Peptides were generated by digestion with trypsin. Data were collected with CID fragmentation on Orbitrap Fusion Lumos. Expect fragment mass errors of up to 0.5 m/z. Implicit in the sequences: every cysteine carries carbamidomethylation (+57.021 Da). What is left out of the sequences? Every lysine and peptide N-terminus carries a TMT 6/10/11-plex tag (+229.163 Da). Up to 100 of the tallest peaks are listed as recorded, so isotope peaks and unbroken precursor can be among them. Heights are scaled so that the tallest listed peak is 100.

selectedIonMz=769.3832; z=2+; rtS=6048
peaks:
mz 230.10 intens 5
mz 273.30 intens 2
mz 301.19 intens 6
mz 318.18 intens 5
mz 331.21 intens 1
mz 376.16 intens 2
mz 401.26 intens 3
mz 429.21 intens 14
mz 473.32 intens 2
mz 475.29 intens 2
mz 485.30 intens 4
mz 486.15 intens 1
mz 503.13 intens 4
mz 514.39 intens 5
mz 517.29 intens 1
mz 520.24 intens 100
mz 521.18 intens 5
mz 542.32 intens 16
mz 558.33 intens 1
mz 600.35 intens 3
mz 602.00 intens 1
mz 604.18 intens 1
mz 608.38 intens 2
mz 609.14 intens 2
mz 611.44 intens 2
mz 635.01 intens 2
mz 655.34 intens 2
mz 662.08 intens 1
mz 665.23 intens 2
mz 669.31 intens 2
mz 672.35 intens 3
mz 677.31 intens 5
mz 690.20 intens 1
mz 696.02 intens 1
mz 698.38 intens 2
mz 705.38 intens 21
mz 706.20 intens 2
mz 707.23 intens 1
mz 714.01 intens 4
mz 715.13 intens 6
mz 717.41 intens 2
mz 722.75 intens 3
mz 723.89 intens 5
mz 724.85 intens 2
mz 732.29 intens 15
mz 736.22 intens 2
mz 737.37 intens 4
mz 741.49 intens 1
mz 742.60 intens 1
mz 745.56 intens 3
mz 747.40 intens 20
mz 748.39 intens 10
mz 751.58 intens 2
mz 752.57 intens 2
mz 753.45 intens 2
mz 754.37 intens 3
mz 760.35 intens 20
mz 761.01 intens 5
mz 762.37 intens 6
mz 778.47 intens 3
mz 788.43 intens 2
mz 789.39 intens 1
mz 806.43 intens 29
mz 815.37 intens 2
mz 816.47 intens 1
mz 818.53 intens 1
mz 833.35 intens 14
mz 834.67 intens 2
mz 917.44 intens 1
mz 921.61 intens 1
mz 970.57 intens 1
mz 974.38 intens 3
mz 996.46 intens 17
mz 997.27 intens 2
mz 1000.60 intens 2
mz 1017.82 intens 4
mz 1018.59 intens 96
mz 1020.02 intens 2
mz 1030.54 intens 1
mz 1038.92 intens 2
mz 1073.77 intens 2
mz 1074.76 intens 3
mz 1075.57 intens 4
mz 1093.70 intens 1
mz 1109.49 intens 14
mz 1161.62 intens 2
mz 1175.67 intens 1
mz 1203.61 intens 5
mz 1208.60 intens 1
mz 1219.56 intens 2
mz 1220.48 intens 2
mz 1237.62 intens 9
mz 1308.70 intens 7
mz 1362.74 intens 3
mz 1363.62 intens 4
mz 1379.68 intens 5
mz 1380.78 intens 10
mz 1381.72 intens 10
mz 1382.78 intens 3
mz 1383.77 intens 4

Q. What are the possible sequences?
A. AQLYTPDGQCR
Probability: 99%

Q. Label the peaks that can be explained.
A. 520.24: y4; 732.29: y6; 833.35: y7; 996.46: y8; 1109.49: y9; 1237.62: y10; 301.19: b1; 429.21: b2; 542.32: b3; 705.38: b4; 806.43: b5; 1018.59: b7; 1075.57: b8; 1203.61: b9; 1363.62: b10; 503.13: y4-17; 1220.48: y10-17; 401.26: a2; 514.39: a3; 677.31: a4; 778.47: a5; 760.35: parent-18^2; 521.18: y4 M+1; 706.20: b4 M+1; 997.27: y8 M+1

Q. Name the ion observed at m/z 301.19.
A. That peak, m/z 301.19, is b1: the first residue (A), charge 1+.

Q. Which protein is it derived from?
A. Peroxisomal acyl-coenzyme A oxidase 3 (Acox3, Q63448), residues 211 to 221.

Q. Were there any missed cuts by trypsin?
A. Missed sites: 0.